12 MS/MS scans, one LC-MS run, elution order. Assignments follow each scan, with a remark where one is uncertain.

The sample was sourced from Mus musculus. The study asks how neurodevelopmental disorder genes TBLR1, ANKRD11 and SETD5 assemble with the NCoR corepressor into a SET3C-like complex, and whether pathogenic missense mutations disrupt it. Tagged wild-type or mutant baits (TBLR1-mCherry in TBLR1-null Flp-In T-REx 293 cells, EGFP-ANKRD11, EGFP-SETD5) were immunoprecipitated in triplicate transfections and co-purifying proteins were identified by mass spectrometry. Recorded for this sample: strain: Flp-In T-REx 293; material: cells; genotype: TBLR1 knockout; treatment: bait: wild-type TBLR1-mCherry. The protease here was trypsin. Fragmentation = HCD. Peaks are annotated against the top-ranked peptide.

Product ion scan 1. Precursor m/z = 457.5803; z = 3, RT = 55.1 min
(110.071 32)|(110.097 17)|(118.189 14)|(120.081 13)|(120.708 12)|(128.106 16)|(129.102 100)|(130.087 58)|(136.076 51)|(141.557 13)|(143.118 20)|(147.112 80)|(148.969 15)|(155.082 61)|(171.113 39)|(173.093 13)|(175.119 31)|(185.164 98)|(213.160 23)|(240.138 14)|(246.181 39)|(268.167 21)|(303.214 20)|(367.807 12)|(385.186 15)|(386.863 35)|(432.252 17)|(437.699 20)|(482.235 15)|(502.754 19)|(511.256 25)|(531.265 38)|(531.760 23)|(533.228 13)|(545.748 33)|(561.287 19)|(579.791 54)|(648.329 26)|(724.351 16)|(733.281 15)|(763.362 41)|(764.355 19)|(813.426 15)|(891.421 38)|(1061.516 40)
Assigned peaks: y1 at 175.119; y2 at 303.214; y3 at 432.252; y5 at 648.329; y6 at 763.362; y7 at 891.421; y8(2+) at 502.754; y9 at 1061.516; y9(2+) at 531.265; y10(2+) at 579.791; y10(3+) at 386.863; b2 at 213.160; y7-NH3(2+) at 437.699; a2 at 185.164; internal PGL at 268.167
ID: LVPGLQDSEEKR
Conf.: 0.99
Formula: C58H99N17O21
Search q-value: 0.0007

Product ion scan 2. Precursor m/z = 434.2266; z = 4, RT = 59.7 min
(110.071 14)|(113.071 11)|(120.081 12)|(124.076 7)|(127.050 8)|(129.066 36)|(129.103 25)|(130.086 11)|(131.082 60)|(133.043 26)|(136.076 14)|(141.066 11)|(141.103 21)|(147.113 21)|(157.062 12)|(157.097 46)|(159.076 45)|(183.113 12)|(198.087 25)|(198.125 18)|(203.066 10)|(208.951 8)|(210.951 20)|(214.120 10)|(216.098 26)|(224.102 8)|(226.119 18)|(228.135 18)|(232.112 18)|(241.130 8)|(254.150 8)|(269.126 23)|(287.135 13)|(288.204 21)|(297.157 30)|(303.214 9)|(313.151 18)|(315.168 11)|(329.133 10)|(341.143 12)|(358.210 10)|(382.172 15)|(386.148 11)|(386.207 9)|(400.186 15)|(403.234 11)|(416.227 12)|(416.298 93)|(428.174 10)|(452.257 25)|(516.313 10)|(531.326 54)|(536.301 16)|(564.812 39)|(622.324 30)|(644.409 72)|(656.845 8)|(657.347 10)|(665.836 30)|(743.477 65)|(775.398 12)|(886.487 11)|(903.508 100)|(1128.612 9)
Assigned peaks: y1 at 147.113; y2 at 303.214; y3 at 416.298; y4 at 531.326; y5 at 644.409; y6 at 743.477; y7 at 903.508; y7(2+) at 452.257; b2 at 157.097; b3 at 228.135; b4 at 315.168; b5 at 386.207; y1-NH3 at 130.086; y7-NH3 at 886.487; y9-H2O(2+) at 536.301; y10-H2O at 1128.612; y10-H2O(2+) at 564.812; y11-H2O(2+) at 622.324; y12-H2O(2+) at 665.836; b4-H2O at 297.157; a2 at 129.103; a5 at 358.210; internal GA at 129.066; internal AS-CO at 131.082; internal AS-H2O at 141.066; internal AS at 159.076; internal GAS-H2O at 198.087; internal SD at 203.066; internal GAS at 216.098; internal GASA at 287.135; immonium C(cam) at 133.043
ID: VGASASDGSVC[+57.0215]VLDLRK
Conf.: 0.99
Formula: C71H124N22O26S
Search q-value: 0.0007

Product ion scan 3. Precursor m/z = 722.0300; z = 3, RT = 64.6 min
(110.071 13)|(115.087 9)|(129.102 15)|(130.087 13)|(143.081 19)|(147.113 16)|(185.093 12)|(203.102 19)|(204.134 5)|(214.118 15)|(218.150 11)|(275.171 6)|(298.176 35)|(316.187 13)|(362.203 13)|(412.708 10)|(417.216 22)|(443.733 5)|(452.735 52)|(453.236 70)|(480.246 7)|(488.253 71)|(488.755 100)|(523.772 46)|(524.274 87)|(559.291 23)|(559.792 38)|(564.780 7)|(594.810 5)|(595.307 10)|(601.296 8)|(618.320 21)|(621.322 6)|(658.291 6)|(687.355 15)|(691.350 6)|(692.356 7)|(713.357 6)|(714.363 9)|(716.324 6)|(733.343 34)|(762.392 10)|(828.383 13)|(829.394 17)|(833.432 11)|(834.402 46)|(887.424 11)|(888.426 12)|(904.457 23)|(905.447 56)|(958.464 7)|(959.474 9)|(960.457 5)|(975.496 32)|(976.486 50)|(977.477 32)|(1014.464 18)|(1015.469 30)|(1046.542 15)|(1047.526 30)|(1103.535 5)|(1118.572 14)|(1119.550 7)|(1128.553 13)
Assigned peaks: y1 at 147.113; y8(2+) at 452.735; y10(2+) at 595.307; b9 at 904.457; b10 at 975.496; b13(2+) at 687.355; y1-H2O at 129.102; y1-NH3 at 130.087; y8-NH3 at 887.424; y8-H2O(2+) at 443.733; y9-H2O at 1015.469; y8-NH3 iso1 at 888.426
ID: TLLTDSATTARELC[+57.0215]NALADK
Conf.: 0.75
Likely interfering peptide: TTIIWDAHTGEAK, charge 2, m/z 721.87; its peaks: b2 at 203.102; y2 at 218.150; b3 at 316.187; y7 at 713.357; y8 at 828.383; y9 at 1014.464

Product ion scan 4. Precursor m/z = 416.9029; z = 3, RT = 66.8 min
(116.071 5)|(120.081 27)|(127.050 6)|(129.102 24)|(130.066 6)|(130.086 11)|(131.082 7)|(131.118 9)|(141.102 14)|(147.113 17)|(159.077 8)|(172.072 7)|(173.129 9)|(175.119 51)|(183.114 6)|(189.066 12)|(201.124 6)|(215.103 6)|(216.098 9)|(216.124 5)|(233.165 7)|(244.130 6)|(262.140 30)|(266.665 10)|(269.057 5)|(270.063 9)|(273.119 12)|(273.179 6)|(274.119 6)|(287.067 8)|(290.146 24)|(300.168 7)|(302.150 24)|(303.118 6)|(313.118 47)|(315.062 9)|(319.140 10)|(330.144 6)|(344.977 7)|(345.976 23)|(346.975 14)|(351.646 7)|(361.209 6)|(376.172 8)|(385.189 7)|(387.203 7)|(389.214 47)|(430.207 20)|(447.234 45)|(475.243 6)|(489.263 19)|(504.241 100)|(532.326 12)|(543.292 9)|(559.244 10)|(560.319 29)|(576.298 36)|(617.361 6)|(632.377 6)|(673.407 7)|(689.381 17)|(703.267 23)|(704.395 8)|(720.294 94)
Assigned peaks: y1 at 147.113; y2 at 262.140; y3 at 361.209; y5 at 489.263; y6 at 576.298; y7 at 689.381; b3 at 300.168; b4 at 447.234; b5 at 560.319; b6 at 673.407; y1-H2O at 129.102; y1-NH3 at 130.086; y2-H2O at 244.130; b4-NH3 at 430.207; b5-NH3 at 543.292; a5 at 532.326; internal SAG at 216.098; internal GNF at 319.140; immonium F at 120.081
ID: KGNFILSAGVDK
Conf.: 0.99
Formula: C56H93N15O17
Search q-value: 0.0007

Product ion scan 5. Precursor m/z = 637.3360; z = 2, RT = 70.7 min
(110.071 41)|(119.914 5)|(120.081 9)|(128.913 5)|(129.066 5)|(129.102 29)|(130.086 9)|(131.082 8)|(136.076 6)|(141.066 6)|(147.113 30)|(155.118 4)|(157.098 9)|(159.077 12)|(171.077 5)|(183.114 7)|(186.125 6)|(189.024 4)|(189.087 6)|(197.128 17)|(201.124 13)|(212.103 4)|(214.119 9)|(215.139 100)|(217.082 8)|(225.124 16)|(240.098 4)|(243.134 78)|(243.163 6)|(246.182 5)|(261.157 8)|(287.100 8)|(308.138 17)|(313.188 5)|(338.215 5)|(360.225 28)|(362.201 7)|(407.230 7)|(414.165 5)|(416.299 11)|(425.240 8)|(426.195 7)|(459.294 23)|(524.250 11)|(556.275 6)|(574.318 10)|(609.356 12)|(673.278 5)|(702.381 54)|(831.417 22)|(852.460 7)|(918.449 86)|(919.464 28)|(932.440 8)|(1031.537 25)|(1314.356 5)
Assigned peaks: y1 at 147.113; y2 at 246.182; y3 at 360.225; y4 at 459.294; y5 at 574.318; y7 at 702.381; y8 at 831.417; y9 at 918.449; y10 at 1031.537; b2 at 243.134; y1-H2O at 129.102; y1-NH3 at 130.086; b2-H2O at 225.124; b4-H2O at 425.240; a2 at 215.139; internal GA at 129.066; internal IS-H2O at 183.114; internal VN-CO at 186.125; internal SE-CO at 189.087; internal IS at 201.124; internal VN at 214.119; internal SE at 217.082; internal VNV at 313.188
ID: ELISEGADVNVK
Conf.: 0.99
Formula: C54H92N14O21
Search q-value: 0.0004

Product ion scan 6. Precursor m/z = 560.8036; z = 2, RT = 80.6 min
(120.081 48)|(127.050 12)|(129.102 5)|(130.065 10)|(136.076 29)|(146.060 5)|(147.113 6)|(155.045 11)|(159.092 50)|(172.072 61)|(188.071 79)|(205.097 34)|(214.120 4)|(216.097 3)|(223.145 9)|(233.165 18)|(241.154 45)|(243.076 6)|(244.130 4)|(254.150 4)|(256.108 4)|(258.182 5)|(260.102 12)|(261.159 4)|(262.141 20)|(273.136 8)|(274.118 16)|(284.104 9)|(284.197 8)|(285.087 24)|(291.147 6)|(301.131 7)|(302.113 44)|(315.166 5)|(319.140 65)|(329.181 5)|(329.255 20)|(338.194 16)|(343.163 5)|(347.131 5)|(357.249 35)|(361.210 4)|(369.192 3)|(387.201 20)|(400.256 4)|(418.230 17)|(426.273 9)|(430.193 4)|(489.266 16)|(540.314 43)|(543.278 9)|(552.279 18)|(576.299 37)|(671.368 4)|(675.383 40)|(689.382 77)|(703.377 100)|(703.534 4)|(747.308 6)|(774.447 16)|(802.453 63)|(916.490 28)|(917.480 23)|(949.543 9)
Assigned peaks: y1 at 147.113; y2 at 262.141; y3 at 361.210; y4 at 418.230; y5 at 489.266; y6 at 576.299; y7 at 689.382; y9 at 949.543; b2 at 172.072; b3 at 319.140; b7 at 703.377; y1-H2O at 129.102; y2-H2O at 244.130; y7-H2O at 671.368; b2-NH3 at 155.045; b3-H2O at 301.131; b3-NH3 at 302.113; a3 at 291.147; a7 at 675.383; internal SAG at 216.097; internal FI-CO at 233.165; internal FI at 261.159; internal SAGV at 315.166; internal LSAG at 329.181; internal AGVD at 343.163; immonium F at 120.081
ID: GNFILSAGVDK
Conf.: 0.99
Formula: C50H81N13O16
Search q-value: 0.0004

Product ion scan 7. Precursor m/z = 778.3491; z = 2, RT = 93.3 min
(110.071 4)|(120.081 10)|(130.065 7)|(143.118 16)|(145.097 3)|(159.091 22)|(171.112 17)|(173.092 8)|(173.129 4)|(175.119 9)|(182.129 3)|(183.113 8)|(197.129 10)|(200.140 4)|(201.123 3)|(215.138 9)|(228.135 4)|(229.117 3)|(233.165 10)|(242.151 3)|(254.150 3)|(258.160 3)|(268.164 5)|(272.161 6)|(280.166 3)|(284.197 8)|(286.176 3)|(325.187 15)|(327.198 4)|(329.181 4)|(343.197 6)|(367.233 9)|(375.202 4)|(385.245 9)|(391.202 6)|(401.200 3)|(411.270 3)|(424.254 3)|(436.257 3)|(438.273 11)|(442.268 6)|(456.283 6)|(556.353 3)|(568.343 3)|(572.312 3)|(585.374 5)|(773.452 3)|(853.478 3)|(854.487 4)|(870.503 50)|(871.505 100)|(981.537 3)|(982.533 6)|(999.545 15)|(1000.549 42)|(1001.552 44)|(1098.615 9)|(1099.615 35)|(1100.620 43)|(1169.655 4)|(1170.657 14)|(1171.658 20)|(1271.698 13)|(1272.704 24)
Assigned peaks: y3 at 391.202; b3 at 375.202; a2 at 233.165; immonium F at 120.081
ID: FINMNGLMEDPM[+15.9949]K
Conf.: 0.55
Likely interfering peptide: GIITAVEPSTPTVLR, charge 2, m/z 777.45; its peaks: b2 at 171.112; y1 at 175.119; b3 at 284.197; b4 at 385.245; b5 at 456.283; y5 at 585.374; y7 at 773.452; y8 at 870.503; y9 at 999.545; y10 at 1098.615; y11 at 1169.655

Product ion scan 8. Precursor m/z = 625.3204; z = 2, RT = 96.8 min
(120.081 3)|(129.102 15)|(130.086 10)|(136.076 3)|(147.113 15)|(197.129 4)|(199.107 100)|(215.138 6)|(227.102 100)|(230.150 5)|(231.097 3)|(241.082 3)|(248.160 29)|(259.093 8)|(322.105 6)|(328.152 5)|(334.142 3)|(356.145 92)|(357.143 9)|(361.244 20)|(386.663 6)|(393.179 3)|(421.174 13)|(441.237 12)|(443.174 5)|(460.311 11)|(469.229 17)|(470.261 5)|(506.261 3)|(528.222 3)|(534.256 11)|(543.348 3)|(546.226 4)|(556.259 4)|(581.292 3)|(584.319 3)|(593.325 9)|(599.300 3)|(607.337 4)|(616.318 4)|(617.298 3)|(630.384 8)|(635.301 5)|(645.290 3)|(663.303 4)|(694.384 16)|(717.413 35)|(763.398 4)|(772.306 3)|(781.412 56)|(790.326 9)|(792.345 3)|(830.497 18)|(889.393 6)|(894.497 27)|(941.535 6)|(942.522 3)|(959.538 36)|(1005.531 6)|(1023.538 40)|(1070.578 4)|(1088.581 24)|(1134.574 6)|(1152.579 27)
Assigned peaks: y1 at 147.113; y2 at 248.160; y3 at 361.244; y4 at 460.311; y9 at 1023.538; y10 at 1152.579; b2 at 227.102; b7 at 790.326; b8 at 889.393; y1-H2O at 129.102; y1-NH3 at 130.086; y2-H2O at 230.150; y5-H2O at 543.348; y6-H2O at 630.384; y9-CH4SO at 959.538; y9-H2O at 1005.531; y10-CH4SO at 1088.581; y10-H2O at 1134.574; a2 at 199.107; precursor-CH4SO(2+) at 593.325; precursor-H2O(2+) at 616.318; internal IT-H2O at 197.129; internal IT at 215.138
ID: PEM[+15.9949]DLSTVITK
Conf.: 0.75

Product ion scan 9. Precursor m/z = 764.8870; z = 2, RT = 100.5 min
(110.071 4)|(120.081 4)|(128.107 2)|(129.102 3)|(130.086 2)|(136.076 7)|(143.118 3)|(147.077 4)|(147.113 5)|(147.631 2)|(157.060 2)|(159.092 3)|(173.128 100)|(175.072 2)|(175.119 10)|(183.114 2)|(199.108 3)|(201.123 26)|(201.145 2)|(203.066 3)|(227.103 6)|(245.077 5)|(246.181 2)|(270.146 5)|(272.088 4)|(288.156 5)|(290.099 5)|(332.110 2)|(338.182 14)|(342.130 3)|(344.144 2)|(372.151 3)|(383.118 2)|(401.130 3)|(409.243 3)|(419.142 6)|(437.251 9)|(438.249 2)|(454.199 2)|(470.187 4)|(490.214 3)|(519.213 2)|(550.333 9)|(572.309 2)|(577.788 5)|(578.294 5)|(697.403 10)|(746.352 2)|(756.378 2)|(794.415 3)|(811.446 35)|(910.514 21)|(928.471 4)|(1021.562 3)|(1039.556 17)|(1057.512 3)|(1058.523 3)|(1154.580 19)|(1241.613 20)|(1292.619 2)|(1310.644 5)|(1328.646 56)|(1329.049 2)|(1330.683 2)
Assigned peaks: y1 at 175.119; y2 at 338.182; y3 at 437.251; y4 at 550.333; y5 at 697.403; y6 at 811.446; y7 at 910.514; y8 at 1039.556; y9 at 1154.580; y10 at 1241.613; y11 at 1328.646; b2 at 201.123; b3 at 288.156; b5 at 490.214; y6-NH3 at 794.415; y11-H2O at 1310.644; b2-H2O at 183.114; b3-H2O at 270.146; a2 at 173.128; precursor-NH3(2+) at 756.378; internal SS-CO at 147.077; internal SS-H2O at 157.060; internal SS at 175.072; internal SD at 203.066; internal DE at 245.077; internal SSD-H2O at 272.088; internal SSD at 290.099; internal SDE at 332.110; internal DEV at 344.144; internal SSDE at 419.142; immonium F at 120.081; immonium Y at 136.076
ID: SISSDEVNFLVYR
Conf.: 0.99
Formula: C68H105N17O23
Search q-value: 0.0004

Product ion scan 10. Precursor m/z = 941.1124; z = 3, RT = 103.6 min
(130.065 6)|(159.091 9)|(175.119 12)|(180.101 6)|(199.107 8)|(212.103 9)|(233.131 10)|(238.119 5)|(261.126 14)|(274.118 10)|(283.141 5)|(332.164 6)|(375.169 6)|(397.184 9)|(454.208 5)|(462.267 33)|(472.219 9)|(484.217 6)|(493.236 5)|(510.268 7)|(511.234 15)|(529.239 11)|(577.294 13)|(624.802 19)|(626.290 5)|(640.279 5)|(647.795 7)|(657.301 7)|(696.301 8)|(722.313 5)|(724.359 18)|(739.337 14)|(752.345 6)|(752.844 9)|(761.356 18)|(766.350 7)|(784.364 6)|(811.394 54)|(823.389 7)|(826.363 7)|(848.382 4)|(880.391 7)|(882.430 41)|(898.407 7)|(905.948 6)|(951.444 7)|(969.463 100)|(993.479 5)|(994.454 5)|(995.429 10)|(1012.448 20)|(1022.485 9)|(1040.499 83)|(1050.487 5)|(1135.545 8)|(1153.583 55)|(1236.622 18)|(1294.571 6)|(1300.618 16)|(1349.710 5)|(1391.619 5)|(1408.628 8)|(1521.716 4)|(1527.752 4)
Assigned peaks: y1 at 175.119; y4 at 462.267; y5 at 577.294; y6 at 724.359; y7 at 811.394; y8 at 882.430; y9 at 969.463; y10 at 1040.499; y11 at 1153.583; y12 at 1300.618; y14 at 1527.752; b2 at 274.118; b4 at 472.219; b5 at 529.239; b6 at 626.290; b8 at 784.364; b9 at 898.407; b10 at 1012.448; b13 at 1294.571; b14 at 1408.628; b15 at 1521.716; y9-H2O at 951.444; y10-H2O at 1022.485; y12-CH4SO at 1236.622; y13-CH4SO at 1349.710; b4-H2O at 454.208; b5-H2O at 511.234; b8-H2O at 766.350; b9-H2O at 880.391; b10-NH3 at 995.429; internal PT at 199.107; internal NP at 212.103; internal LM[+15.9949]-CO at 233.131; internal LM[+15.9949] at 261.126; internal PNA at 283.141; internal M[+15.9949]LA at 332.164; internal NLM[+15.9949] at 375.169; internal NPNA at 397.184; internal PGTNN at 484.217; internal PNANL at 510.268; internal PNANLM[+15.9949] at 657.301; immonium W at 159.091
ID: WSPTGPGTNNPNANLM[+15.9949]LASASFDSTVR
Conf.: 0.99
Formula: C120H185N35O42S
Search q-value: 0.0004

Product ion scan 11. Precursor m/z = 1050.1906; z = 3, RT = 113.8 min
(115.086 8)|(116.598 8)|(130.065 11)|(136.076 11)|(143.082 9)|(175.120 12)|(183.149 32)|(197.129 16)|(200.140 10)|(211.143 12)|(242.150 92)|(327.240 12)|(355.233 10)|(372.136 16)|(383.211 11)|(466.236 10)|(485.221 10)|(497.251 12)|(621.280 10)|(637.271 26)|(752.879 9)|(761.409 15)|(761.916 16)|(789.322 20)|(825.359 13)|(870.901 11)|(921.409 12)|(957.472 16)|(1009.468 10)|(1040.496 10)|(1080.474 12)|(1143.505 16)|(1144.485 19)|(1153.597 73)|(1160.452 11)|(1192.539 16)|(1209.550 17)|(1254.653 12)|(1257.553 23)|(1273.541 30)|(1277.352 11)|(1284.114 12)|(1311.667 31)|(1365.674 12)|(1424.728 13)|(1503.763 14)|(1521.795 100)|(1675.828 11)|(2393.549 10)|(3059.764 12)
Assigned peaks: y1 at 175.120; y3 at 466.236; y8 at 957.472; y10 at 1153.597; y11 at 1254.653; y12 at 1311.667; y13 at 1424.728; y14 at 1521.795; y14(2+) at 761.409; y27(2+) at 1503.763; b2 at 143.082; b3 at 242.150; b4 at 355.233; y14-NH3(2+) at 752.879; a2 at 115.086; a4 at 327.240; internal IP-CO at 183.149; internal PV at 197.129; internal IP at 211.143; internal PC[+57.0215]N at 372.136; immonium Y at 136.076; y14(2+) iso1 at 761.916
ID: AAVIPPM[+15.9949]VSC[+57.0215]TPC[+57.0215]NIPIGTPVSGYALYQR
Conf.: 0.90
Formula: C139H222N36O41S3
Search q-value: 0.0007

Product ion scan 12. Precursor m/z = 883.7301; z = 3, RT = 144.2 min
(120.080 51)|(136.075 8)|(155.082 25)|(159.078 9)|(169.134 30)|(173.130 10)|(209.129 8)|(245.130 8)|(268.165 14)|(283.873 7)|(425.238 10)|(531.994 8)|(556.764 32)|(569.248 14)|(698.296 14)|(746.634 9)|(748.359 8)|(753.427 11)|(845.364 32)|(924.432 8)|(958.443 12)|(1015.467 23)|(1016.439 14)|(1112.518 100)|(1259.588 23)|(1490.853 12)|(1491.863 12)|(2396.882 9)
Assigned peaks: y4 at 569.248; y5 at 698.296; y6 at 845.364; y7 at 958.443; y8 at 1015.467; y9 at 1112.518; y9(2+) at 556.764; y10 at 1259.588; b10-H2O at 1016.439; a2 at 173.130; internal PG at 155.082; internal FP at 245.130; internal PGL at 268.165; immonium F at 120.080
ID: SLDAFNVGDDC[+57.0215]PVFPGLFEFC[+57.0215]SR
Conf.: 0.90
Formula: C118H169N29O37S2
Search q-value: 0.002